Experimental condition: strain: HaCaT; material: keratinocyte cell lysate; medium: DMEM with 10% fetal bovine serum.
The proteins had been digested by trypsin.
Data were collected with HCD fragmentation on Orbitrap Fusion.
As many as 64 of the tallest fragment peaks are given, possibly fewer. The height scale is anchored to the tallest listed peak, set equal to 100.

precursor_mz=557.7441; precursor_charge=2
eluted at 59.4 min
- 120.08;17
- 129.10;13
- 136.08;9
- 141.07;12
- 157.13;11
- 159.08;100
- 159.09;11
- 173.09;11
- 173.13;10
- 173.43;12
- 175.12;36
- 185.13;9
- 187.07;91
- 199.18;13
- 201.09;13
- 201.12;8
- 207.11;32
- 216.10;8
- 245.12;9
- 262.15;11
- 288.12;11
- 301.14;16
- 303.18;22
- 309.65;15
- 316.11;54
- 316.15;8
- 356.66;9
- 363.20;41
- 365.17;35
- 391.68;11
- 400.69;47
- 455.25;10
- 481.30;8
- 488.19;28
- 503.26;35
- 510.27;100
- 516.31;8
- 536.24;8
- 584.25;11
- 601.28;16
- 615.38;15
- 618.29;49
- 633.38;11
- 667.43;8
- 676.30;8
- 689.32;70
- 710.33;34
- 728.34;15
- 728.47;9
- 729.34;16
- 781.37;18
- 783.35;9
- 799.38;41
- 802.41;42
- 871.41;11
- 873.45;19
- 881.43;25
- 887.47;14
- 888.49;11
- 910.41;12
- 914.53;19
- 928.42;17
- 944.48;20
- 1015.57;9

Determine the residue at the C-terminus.
R, that is, arginine.

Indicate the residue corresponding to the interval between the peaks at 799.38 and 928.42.
The gap equals 129.04 and corresponds to glutamate (E), which has a residue mass of 129.04.

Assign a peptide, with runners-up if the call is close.
GEETEEHQR
Chance of being right: 90%

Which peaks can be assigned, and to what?
a2: 159.08
y1: 175.12
b2: 187.07
a3: 288.12
y2: 303.18
b3: 316.11
y6-H2O: 781.37
y6: 799.38
y7-H2O: 910.41
y7: 928.42

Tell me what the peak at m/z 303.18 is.
The signal at m/z 303.18 is annotated y2: the last 2 residues (QR), charge 1+.